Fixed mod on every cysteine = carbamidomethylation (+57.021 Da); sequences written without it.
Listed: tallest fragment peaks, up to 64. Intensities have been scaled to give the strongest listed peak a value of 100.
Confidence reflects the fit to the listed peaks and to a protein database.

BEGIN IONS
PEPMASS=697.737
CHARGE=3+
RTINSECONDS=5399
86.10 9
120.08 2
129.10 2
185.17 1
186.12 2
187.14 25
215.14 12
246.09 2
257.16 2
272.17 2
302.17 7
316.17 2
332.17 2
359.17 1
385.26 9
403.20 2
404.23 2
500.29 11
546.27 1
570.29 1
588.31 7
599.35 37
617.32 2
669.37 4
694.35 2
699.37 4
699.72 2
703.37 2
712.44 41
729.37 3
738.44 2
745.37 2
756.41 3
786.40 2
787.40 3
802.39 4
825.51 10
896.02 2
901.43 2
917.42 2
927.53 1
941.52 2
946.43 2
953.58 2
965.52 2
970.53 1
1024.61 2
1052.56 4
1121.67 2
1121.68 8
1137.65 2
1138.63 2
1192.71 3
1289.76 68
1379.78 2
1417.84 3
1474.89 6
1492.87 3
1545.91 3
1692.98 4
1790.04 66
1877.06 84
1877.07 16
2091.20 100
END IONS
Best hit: TISPFAGKPAPAQLLVDIPR 50% or TLSPFAGKPAPAQLLVDIPR 50%
Matched peaks, taking the likeliest candidate: 86.10 is Imm-L/I | 120.08 is Imm-F | 186.12 is int GK | 187.14 is a2+ | 215.14 is b2+ | 272.17 is y2+ | 302.17 is b3+ | 385.26 is y3+ | 403.20 is int SPFA | 500.29 is y4+ | 599.35 is y5+ | 617.32 is b6+ | 712.44 is y6+ | 825.51 is y7+ | 953.58 is y8+ | 970.53 is b10+ | 1024.61 is y9+ | 1121.67 is y10+ | 1138.63 is b12+ | 1192.71 is y11+ | 1289.76 is y12+ | 1379.78 is b14+ | 1417.84 is y13+ | 1474.89 is y14+ | 1492.87 is b15+ | 1545.91 is y15+ | 1692.98 is y16+ | 1790.04 is y17+ | 1877.06 is y18+ | 2091.20 is prec+

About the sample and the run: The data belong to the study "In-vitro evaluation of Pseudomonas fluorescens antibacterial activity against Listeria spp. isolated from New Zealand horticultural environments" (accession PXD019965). Source organism: Pseudomonas fluorescens. Conditions of this sample: material: cells; medium: BHI broth; time: 24 h growth; extract: whole-cell lysate, tryptic digest. Cleavage enzyme: trypsin. The instrument in this experiment was TripleTOF 6600.